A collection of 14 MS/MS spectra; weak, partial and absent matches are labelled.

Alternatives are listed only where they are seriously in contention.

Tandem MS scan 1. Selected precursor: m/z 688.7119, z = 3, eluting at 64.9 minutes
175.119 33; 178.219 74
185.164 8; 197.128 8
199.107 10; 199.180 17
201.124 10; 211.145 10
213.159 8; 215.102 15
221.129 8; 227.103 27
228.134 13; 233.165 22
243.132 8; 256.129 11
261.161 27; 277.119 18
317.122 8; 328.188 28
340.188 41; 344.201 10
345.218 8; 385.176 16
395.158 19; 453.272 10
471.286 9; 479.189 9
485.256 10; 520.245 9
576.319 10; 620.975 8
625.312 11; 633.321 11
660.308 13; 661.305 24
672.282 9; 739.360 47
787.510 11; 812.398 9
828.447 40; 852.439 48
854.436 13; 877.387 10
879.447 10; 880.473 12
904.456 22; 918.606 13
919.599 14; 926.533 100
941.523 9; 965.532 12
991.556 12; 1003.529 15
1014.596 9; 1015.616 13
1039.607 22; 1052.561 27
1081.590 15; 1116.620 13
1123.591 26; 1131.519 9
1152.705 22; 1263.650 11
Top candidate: DKELTGALIASLINC[+71.0371]YIR (40%)
Observed mass: 2063.114 Da
Peak annotations: y(1) = 175.119, y(4) = 625.312, y(5) = 739.360, y(6) = 852.439, y(7) = 965.532, y(8) = 1052.561, y(9) = 1123.591, b(8) = 828.447, b(9) = 941.523, b(2)-17 = 227.103, b(11)-18 = 1081.590

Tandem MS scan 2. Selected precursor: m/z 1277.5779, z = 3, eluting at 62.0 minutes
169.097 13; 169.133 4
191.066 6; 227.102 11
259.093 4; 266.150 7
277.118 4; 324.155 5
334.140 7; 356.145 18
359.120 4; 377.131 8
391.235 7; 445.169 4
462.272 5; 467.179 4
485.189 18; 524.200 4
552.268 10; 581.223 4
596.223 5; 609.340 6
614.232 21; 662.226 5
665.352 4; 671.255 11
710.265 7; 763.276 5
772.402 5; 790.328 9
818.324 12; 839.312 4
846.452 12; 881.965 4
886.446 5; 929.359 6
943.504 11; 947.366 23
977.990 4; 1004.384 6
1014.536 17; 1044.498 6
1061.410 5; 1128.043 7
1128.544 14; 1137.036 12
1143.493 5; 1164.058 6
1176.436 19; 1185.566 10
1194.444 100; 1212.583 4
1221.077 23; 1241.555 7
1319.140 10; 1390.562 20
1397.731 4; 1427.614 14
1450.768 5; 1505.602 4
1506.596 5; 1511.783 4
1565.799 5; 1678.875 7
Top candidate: APPPVFYNKPPEIDITC[+71.0371]WDADPVPEEEEGFEGGD (70%)
Observed mass: 3829.712 Da
Peak annotations: y(2) = 191.066, y(4) = 377.131, y(5) = 524.200, y(6) = 581.223, y(7) = 710.265, y(8) = 839.312, y(11) = 1194.444, y(13) = 1390.562, y(14) = 1505.602, b(2) = 169.097, b(3) = 266.150, b(5) = 462.272, b(6) = 609.340, b(7) = 772.402, b(8) = 886.446, b(9) = 1014.536, b(13) = 1450.768, b(14) = 1565.799, b(15) = 1678.875, b(19)^2 = 1128.043, b(21)^2 = 1221.077, b(23)^2 = 1319.140, y(4)-18 = 359.120, y(11)-18 = 1176.436, b(16)-17^2 = 881.965, internal PE = 227.102, internal EE = 259.093, internal FE = 277.118, internal PPE = 324.155, internal EGF = 334.140, internal PEE = 356.145, internal PPPV = 391.235, internal PEEE = 485.189, internal PPEID = 552.268, internal PEEEE = 614.232, internal PPEIDI = 665.352, internal PEEEEG = 671.255, b(19)^2+i = 1128.544, y(14)+i = 1506.596

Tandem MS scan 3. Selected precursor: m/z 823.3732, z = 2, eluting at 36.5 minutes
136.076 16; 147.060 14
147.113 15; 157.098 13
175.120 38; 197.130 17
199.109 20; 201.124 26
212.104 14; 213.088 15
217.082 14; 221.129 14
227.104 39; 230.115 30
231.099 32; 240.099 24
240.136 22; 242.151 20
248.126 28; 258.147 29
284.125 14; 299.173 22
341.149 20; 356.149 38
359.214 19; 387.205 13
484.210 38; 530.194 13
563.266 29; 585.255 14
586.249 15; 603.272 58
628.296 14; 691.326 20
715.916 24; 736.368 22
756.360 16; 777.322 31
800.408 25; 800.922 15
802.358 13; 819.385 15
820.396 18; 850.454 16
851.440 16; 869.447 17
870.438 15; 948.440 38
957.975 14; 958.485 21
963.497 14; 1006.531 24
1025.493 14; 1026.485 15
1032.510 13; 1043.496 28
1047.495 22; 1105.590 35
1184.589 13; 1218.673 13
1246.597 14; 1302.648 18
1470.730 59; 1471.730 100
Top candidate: GALSSGPEGLC[+71.0371]PEEQT (40%)
Observed mass: 1644.732 Da
Peak annotations: y(2) = 248.126, y(5) = 603.272, y(6) = 777.322, b(3) = 242.151, b(9) = 756.360, b(10) = 869.447, b(11) = 1043.496, y(2)-18 = 230.115, y(2)-17 = 231.099, y(5)-18 = 585.255, y(5)-17 = 586.249, b(10)-18 = 851.440, b(11)-18 = 1025.493

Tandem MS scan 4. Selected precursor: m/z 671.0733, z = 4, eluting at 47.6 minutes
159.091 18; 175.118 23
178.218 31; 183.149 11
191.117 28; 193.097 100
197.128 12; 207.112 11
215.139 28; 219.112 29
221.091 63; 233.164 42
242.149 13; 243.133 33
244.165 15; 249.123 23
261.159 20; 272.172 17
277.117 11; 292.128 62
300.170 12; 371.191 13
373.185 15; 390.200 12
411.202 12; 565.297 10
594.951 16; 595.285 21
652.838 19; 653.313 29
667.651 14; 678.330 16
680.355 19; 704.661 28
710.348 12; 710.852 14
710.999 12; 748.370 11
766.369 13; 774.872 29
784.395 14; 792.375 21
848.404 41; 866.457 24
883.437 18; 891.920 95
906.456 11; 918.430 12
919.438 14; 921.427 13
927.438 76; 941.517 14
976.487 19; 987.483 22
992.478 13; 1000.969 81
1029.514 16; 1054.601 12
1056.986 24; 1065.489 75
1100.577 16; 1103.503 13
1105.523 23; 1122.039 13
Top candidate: GYAFIEFASFEDAKEALNSC[+57.0215]NK[+14.0157]R (85%)
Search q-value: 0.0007
Source protein: Nucleolin (NCL, P19338)
Observed mass: 2680.264 Da
Peak annotations: y(1) = 175.118, y(5) = 678.330, y(6) = 792.375, y(8) = 976.487, y(9) = 1105.523, y(11)^2 = 652.838, y(12)^2 = 710.348, y(13)^2 = 774.872, y(14)^2 = 848.404, y(15)^2 = 891.920, y(15)^3 = 594.951, y(16)^2 = 927.438, y(17)^2 = 1000.969, y(17)^3 = 667.651, y(18)^2 = 1065.489, y(19)^2 = 1122.039, y(19)^3 = 748.370, b(2) = 221.091, b(3) = 292.128, y(13)-17^2 = 766.369, y(16)-18^2 = 918.430, y(17)-17^2 = 992.478, y(18)-17^2 = 1056.986, a(2) = 193.097, internal AF-28 = 191.117, internal IE-28 = 215.139, internal AF = 219.112, internal FI-28 = 233.164, internal IE = 243.133, internal EF-28 = 249.123, internal FI = 261.159, internal EF = 277.117, internal FIE = 390.200, y(15)^3+i = 595.285, y(12)^2+i = 710.852

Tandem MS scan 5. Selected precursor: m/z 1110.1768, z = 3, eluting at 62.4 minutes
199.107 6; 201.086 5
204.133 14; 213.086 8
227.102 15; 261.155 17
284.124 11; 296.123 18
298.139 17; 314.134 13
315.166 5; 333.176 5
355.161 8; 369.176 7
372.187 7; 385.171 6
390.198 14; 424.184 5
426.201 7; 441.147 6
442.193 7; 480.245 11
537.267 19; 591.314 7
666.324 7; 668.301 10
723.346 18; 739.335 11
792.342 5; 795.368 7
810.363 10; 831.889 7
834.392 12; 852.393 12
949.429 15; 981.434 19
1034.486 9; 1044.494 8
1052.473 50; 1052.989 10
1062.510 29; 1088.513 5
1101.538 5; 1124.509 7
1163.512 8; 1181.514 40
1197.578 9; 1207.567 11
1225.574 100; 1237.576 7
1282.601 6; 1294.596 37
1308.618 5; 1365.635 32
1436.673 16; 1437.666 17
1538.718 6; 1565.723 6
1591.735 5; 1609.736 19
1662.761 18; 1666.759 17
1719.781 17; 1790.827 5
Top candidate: no reliable match
Observed mass: 3327.509 Da

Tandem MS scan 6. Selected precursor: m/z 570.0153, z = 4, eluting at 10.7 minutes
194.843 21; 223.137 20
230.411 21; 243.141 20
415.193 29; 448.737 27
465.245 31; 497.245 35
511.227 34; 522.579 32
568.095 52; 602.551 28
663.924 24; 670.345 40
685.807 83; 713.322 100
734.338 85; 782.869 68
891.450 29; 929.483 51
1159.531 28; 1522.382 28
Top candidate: not identified
Observed mass: 2276.032 Da

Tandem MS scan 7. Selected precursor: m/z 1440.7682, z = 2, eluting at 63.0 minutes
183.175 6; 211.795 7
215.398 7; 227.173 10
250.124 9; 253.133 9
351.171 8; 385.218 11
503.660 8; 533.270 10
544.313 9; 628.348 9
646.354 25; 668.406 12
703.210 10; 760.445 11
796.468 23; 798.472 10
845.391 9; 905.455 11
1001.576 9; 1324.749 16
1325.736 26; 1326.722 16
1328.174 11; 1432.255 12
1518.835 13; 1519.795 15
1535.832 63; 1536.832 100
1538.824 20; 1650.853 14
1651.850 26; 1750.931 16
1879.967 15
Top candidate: IIGFGSALLEEVDPN[+0.9840]PANFVGAGIIHTK (45%); or IIGFGSALLEEVDPNPAN[+0.9840]FVGAGIIHTK (30%)
The doubt is over which residue is modified.
Observed mass: 2879.522 Da
Peak annotations (first sequence): y(3) = 385.218, y(6) = 668.406, y(8) = 796.468, y(13) = 1324.749, y(15) = 1536.832, y(16) = 1651.850, y(17) = 1750.931, y(18) = 1879.967, b(2) = 227.173, b(7) = 646.354, b(10) = 1001.576, y(15)-18 = 1518.835, y(15)-17 = 1519.795, b(7)-18 = 628.348, precursor-17^2 = 1432.255

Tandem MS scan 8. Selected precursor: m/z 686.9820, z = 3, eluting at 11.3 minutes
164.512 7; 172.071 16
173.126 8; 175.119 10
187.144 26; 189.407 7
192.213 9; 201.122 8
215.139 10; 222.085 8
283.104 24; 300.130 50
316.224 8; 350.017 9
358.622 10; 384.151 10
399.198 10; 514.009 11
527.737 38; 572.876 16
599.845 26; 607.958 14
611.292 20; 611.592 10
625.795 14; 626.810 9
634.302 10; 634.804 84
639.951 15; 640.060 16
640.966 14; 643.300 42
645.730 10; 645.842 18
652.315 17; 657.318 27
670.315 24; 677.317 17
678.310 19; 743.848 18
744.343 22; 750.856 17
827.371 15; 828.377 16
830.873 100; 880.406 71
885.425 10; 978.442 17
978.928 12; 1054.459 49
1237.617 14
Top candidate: unidentified
Observed mass: 2057.924 Da

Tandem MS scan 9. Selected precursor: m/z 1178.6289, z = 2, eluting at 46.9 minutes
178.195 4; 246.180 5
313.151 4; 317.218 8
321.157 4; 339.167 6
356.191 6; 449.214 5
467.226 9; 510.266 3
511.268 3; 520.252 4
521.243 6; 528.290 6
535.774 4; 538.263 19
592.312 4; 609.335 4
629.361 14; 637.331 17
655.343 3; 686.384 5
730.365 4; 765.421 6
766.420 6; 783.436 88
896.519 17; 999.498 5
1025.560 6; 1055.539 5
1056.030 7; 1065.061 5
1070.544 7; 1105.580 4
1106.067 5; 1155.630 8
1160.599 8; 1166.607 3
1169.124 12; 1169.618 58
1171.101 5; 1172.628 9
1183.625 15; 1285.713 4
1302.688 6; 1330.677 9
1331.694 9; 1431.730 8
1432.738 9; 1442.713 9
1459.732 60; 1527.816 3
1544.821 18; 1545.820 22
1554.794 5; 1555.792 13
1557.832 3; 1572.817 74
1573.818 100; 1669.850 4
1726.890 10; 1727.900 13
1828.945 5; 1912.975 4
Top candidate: QVGSRPTSWALFELPGPSQAVK isolated at M+1 (99%)
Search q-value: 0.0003
Source protein: Pleckstrin homology domain-containing family G member 3 (PLEKHG3, A1L390)
Observed mass: 2355.243 Da (M+1 peak)
Peak annotations: y(2) = 246.180, y(3) = 317.218, y(6) = 629.361, y(7) = 686.384, y(8) = 783.436, y(9) = 896.519, y(10) = 1025.560, y(11) = 1172.628, y(12) = 1285.713, b(5) = 528.290, b(9) = 999.498, b(10) = 1070.544, b(11) = 1183.625, b(11)^2 = 592.312, b(12) = 1330.677, b(13) = 1459.732, b(13)^2 = 730.365, b(14) = 1572.817, b(16) = 1726.890, b(20)^2 = 1055.539, y(8)-18 = 765.421, y(21)-17^2 = 1105.580, b(5)-17 = 511.268, b(13)-17 = 1442.713, b(14)-18 = 1554.794, b(14)-17 = 1555.792, a(11) = 1155.630, a(12) = 1302.688, a(13) = 1431.730, a(14) = 1544.821, precursor-18^2 = 1169.124, precursor-17^2 = 1169.618, internal PSQ = 313.151, internal PGPS = 339.167, internal PGPSQ = 467.226, internal PGPSQA = 538.263, y(8)-18+i = 766.420, a(13)+i = 1432.738, a(14)+i = 1545.820, b(14)+i = 1573.818, b(16)+i = 1727.900

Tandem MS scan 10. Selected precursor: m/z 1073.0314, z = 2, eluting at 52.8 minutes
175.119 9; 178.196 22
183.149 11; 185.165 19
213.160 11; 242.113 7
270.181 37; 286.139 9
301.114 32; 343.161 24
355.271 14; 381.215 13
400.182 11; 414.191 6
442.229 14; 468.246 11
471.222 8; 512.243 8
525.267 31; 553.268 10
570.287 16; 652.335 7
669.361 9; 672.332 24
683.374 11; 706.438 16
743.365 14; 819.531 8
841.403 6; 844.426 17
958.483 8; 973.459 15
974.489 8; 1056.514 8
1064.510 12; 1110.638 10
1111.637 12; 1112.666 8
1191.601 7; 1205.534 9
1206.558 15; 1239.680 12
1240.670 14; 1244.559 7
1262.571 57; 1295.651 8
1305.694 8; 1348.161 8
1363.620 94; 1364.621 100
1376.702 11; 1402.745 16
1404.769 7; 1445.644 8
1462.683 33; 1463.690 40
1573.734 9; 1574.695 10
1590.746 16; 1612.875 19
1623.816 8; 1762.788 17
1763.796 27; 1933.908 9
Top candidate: IVGLD[+57.0215]QVTGMTETAFGSAYK (90%)
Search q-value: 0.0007
Source protein: Myosin-10 (MYH10, P35580)
Observed mass: 2144.048 Da
Peak annotations: y(3) = 381.215, y(4) = 468.246, y(5) = 525.267, y(6) = 672.332, y(7) = 743.365, y(8) = 844.426, y(9) = 973.459, y(11) = 1205.534, y(12) = 1262.571, y(13) = 1363.620, y(14) = 1462.683, y(15) = 1590.746, y(16) = 1762.788, b(2) = 213.160, b(3) = 270.181, b(6) = 683.374, y(10)-18 = 1056.514, y(12)-18 = 1244.559, y(14)-17 = 1445.644, y(15)-17 = 1573.734, a(2) = 185.165, precursor-17^2 = 1064.510, internal LD[+57.0215] = 286.139, internal D[+57.0215]Q = 301.114, internal GLD[+57.0215] = 343.161, internal D[+57.0215]QV = 400.182, internal VGLD[+57.0215] = 442.229, internal GLD[+57.0215]Q = 471.222, y(13)+i = 1364.621, y(14)+i = 1463.690, y(16)+i = 1763.796

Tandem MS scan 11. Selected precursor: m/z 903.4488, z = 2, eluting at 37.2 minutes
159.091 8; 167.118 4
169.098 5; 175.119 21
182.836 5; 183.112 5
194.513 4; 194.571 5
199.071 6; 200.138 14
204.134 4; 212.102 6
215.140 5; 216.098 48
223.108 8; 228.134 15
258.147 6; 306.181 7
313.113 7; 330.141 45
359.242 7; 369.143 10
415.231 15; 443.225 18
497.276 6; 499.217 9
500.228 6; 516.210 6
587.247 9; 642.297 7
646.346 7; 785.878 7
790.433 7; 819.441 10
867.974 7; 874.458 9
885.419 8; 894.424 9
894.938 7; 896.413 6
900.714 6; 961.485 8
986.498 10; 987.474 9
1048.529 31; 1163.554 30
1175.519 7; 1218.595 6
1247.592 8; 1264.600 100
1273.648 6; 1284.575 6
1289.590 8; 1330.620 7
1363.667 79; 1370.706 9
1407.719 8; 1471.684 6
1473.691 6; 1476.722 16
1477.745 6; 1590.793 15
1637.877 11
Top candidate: SQNIVTDSSS[+27.9949]LSAEAIR (75%); or SQNIVTDSSSLS[+27.9949]AEAIR (5%); or SQNIVTDSS[+27.9949]SLSAEAIR (5%)
The doubt is over which residue is modified.
Source protein: Spectrin beta chain, non-erythrocytic 1 (SPTBN1, Q01082)
Observed mass: 1804.883 Da
Peak annotations (first sequence): y(1) = 175.119, y(3) = 359.242, y(6) = 646.346, y(8) = 874.458, y(9) = 961.485, y(10) = 1048.529, y(11) = 1163.554, y(12) = 1264.600, y(13) = 1363.667, y(15) = 1590.793, b(2) = 216.098, b(3) = 330.141, b(4) = 443.225, b(2)-17 = 199.071, b(3)-17 = 313.113, a(4) = 415.231, precursor-17^2 = 894.938, internal NI-28 = 200.138, internal NI = 228.134

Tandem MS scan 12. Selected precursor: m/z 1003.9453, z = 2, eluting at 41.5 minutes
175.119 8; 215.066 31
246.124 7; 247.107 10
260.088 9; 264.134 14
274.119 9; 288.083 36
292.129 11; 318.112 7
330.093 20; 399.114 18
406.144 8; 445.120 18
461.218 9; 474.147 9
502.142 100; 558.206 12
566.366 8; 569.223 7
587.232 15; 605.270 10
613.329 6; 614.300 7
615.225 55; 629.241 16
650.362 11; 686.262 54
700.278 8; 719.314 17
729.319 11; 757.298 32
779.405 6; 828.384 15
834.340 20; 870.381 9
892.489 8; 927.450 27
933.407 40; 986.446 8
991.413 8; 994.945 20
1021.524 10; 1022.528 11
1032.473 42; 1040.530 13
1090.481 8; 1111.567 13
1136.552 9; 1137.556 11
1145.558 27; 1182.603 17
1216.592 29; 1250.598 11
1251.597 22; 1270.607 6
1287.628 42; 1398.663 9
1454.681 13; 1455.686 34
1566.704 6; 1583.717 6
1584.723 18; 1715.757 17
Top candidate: QYMEGFN[+0.9840]DELEAFKER (90%)
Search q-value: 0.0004
Source protein: Hsp90 co-chaperone Cdc37 (CDC37, Q16543)
Observed mass: 2005.876 Da
Peak annotations: y(1) = 175.119, y(5) = 650.362, y(6) = 779.405, y(7) = 892.489, y(8) = 1021.524, y(9) = 1136.552, y(10) = 1251.597, y(11) = 1398.663, y(12) = 1455.686, y(13) = 1584.723, y(14) = 1715.757, b(2) = 292.129, y(13)-18 = 1566.704, b(2)-18 = 274.119, b(3)-17 = 406.144, a(2) = 264.134, precursor-18^2 = 994.945, y(8)+i = 1022.528, y(9)+i = 1137.556

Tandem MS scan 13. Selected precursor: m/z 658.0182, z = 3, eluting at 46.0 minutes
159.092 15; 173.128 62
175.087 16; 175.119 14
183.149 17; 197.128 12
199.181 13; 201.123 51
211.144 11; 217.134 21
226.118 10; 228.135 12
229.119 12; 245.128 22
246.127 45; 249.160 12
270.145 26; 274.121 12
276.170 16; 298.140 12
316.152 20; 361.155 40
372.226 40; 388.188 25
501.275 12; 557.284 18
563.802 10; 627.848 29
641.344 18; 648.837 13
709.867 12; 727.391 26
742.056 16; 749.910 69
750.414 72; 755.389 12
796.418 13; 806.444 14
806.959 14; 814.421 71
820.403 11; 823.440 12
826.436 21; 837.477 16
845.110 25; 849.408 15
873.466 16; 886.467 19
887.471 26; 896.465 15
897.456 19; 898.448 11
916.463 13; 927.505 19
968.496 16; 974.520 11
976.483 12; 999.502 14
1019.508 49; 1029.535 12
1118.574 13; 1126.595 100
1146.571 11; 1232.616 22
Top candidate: SLC[+57.0215]IPFKPLC[+57.0215]E[+14.0157]LQPGAK (85%)
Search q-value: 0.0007
Source protein: Bifunctional glutamate/proline--tRNA ligase (EPRS1, P07814)
Observed mass: 1971.033 Da
Peak annotations: y(4) = 372.226, y(8) = 916.463, y(9) = 1029.535, y(10) = 1126.595, y(10)^2 = 563.802, y(11)^2 = 627.848, y(13)^2 = 749.910, y(14)^2 = 806.444, y(15)^2 = 886.467, b(2) = 201.123, b(3) = 361.155, y(8)-18 = 898.448, a(2) = 173.128, internal PGA = 226.118, y(13)^2+i = 750.414

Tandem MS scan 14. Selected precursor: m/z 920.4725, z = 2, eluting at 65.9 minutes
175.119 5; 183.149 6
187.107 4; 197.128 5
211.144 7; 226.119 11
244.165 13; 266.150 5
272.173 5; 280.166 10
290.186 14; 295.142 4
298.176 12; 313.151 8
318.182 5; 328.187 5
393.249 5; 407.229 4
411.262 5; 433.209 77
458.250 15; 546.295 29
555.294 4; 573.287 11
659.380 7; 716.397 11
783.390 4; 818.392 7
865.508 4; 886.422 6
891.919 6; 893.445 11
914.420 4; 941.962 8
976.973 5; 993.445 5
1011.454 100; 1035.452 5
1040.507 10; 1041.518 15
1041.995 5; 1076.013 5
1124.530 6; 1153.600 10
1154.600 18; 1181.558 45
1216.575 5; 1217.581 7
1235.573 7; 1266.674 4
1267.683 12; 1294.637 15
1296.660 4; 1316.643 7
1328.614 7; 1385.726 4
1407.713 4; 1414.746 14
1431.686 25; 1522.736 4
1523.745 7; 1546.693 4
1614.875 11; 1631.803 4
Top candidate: [+57.0215]-IFDLIGLPPEDDWPR (70%)
Observed mass: 1838.930 Da
Peak annotations: y(1) = 175.119, y(2) = 272.173, y(3) = 458.250, y(4) = 573.287, y(8) = 1011.454, y(9) = 1124.530, y(10) = 1181.558, y(11) = 1294.637, y(12) = 1407.713, y(13) = 1522.736, b(2) = 318.182, b(3) = 433.209, b(4) = 546.295, b(5) = 659.380, b(6) = 716.397, y(8)-18 = 993.445, a(2) = 290.186, internal LP-28 = 183.149, internal LP = 211.144, y(13)+i = 1523.745

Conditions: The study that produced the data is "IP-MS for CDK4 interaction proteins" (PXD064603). Taxon: Homo sapiens. Experimental condition: strain: HEK-293T; material: cells; genotype: Flag-CDK4 overexpression; treatment: anti-Flag immunoprecipitation; time: 48 h after transfection; extract: Flag M2-agarose pull-down, SDS-PAGE. Enzyme: trypsin. For these measurements the instrument was Orbitrap Fusion Lumos and fragmentation was done by HCD.